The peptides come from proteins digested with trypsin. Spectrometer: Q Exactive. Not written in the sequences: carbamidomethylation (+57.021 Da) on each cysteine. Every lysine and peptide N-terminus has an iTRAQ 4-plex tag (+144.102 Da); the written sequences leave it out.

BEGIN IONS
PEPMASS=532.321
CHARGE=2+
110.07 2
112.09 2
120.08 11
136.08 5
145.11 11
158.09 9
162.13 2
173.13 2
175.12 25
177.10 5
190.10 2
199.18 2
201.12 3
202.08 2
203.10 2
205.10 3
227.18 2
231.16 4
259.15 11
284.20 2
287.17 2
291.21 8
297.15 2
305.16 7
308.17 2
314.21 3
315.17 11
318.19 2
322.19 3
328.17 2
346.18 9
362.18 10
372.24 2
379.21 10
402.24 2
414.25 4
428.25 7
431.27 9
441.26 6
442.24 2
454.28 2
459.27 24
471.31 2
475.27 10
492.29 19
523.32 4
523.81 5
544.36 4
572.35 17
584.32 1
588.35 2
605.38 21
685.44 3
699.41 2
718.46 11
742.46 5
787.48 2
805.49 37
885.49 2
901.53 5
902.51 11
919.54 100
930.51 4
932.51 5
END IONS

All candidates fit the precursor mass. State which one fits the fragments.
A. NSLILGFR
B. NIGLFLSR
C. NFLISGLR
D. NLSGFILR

A, namely NSLILGFR.

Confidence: 0.99
Labelled peaks: immonium R-NH3 = 112.09 | immonium F = 120.08 | cleaved tag = 145.11 | y(1)-NH3 = 158.09 | internal SL-CO = 173.13 | y(1) = 175.12 | internal GF-CO = 177.10 | internal LI-CO = 199.18 | internal SL = 201.12 | internal GF = 205.10 | internal LI = 227.18 | a(1) = 231.16 | b(1) = 259.15 | internal ILG = 284.20 | y(2)-NH3 = 305.16 | internal SLI = 314.21 | a(2) = 318.19 | y(2) = 322.19 | b(2)-H2O = 328.17 | b(2) = 346.18 | y(3)-NH3 = 362.18 | y(3) = 379.21 | a(3) = 431.27 | b(3)-H2O = 441.26 | b(3)-NH3 = 442.24 | b(3) = 459.27 | y(4)-NH3 = 475.27 | y(4) = 492.29 | prec-H2O++ = 523.32 | prec-NH3++ = 523.81 | a(4) = 544.36 | b(4) = 572.35 | y(5)-NH3 = 588.35 | y(5) = 605.38 | b(5) = 685.44 | y(6) = 718.46 | b(6) = 742.46 | y(7)-H2O = 787.48 | y(7) = 805.49